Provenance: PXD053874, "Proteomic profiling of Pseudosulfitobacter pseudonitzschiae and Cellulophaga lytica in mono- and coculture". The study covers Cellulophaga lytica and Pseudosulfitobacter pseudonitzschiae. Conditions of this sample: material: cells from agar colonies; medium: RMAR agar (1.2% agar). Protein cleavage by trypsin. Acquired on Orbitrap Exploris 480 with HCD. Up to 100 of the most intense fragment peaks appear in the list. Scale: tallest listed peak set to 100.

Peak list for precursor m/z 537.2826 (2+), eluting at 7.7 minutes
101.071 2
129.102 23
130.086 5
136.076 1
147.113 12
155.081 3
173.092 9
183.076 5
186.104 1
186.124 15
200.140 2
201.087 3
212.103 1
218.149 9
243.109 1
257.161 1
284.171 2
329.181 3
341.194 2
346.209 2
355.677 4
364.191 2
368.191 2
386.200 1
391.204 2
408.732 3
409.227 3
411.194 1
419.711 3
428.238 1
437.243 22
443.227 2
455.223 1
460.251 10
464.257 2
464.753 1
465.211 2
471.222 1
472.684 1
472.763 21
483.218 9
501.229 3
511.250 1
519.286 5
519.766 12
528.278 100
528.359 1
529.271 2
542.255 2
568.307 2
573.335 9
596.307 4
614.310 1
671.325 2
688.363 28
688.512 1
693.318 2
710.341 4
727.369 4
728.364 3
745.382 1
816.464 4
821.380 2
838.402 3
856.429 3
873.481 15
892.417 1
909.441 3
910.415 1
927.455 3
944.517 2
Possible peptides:
- EAGKDINQAK: near certain, 99%
Elemental formula: C44H76N14O17; Calculated mass: 1072.5513 Da; Precursor error: -0.6 ppm; Matched intensity: 84%; Cleavages seen: 9 of 9; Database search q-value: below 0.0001; Source protein: Uncharacterized protein (Celly_3159, F0RE21); Precursor neutral mass: 1072.551 Da; Order taken from the database: none
Annotation: 101.071 [Imm-Q], 129.102 [y1-H2O], 130.086 [y1-NH3], 147.113 [y1], 173.092 [a2], 183.076 [b2-H2O], 186.124 [int. GK], 200.140 [y2-H2O], 201.087 [b2], 218.149 [y2], 243.109 [int. NQ], 257.161 [int. AGK], 329.181 [y3-NH3], 346.209 [y3], 355.677 [b7-H2O++], 368.191 [b4-H2O], 386.200 [b4], 408.732 [y7++], 419.711 [b8-H2O++], 428.238 [y8-H2O++], 437.243 [y8++], 443.227 [y4-NH3], 455.223 [b9-H2O++], 460.251 [y4], 471.222 [int. DINQ], 472.763 [y9++], 483.218 [b5-H2O], 501.229 [b5], 528.278 [parent-H2O++], 573.335 [y5], 596.307 [b6-H2O], 614.310 [b6], 688.363 [y6], 710.341 [b7-H2O], 728.364 [b7], 816.464 [y7], 838.402 [b8-H2O], 873.481 [y8], 909.441 [b9-H2O], 927.455 [b9], 944.517 [y9]